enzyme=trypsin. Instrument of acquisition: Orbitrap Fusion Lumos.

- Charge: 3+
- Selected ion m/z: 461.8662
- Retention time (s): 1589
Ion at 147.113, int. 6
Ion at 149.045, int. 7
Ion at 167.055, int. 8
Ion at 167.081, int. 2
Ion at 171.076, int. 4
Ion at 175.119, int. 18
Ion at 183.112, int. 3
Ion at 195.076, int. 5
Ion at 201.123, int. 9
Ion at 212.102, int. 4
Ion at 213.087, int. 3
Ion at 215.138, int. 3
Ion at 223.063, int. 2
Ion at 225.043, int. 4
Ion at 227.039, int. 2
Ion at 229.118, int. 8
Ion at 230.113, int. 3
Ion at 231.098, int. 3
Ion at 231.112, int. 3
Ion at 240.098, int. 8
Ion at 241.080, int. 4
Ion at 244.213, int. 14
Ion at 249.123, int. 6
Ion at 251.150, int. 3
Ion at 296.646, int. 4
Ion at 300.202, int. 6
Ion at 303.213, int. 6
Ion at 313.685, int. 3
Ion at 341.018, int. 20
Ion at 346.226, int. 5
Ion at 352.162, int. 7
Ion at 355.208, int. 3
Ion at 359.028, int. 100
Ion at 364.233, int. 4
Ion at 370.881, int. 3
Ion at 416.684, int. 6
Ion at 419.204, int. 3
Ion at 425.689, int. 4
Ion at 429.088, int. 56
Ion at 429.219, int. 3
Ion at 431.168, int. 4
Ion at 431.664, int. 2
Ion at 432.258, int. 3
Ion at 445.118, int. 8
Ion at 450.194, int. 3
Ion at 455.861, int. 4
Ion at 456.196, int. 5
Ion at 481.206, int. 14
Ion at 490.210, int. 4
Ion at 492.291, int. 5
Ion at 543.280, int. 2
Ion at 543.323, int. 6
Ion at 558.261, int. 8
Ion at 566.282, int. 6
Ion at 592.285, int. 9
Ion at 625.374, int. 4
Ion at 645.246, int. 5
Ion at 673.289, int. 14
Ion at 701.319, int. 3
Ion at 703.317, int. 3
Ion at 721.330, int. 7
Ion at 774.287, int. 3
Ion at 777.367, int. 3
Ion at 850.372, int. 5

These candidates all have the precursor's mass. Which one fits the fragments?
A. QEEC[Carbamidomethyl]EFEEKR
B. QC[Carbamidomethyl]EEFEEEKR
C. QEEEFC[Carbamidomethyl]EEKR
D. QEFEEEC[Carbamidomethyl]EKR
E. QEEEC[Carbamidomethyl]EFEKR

D fits best.

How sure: 99%
Interpreted peaks: y1 175.119; y2 303.213; y3 432.258; y4 592.285; y4^2 296.646; y5 721.330; y6 850.372; y6^2 425.689; y7^2 490.210; y5-H2O 703.317; y5-H2O^2 352.162; y6-H2O^2 416.684; y7-H2O^2 481.206; b2-H2O 240.098; b2-NH3 241.080; b5-H2O 645.246; b6-H2O 774.287; a2 230.113; p-H2O^3 455.861; p-H2O^3 M+1 456.196